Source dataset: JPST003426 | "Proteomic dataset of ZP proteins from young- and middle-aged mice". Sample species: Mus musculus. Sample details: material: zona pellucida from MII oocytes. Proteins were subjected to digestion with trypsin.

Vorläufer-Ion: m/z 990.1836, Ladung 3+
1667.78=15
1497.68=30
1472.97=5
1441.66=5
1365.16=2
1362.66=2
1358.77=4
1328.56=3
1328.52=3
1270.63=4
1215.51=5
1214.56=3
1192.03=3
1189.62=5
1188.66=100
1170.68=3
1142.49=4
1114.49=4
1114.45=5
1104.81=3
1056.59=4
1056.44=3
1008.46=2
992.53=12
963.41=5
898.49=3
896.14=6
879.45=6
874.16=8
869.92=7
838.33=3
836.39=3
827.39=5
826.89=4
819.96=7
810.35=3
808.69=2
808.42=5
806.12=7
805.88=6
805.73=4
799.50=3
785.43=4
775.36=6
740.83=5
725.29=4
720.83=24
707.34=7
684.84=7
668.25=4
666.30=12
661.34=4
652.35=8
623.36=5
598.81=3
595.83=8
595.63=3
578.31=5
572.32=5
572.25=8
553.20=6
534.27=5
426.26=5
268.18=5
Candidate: AALEFQDGM(+15.99)YANLGIGIPVLASNYISPK
Match probability: 90%
Modifications: oxidation on M9
Monoisotopic mass: 2967.5052 Da
Precursor neutral mass: 2967.529 Da
Matched peaks: 1188.66: y(11); 1497.68: b(14); 1667.78: b(16); 992.53: y(9); 879.45: y(8); 775.36: b(7); 808.42: y(7); 426.26: y(4)-H2O; 1142.49: b(10); 1358.77: y(13)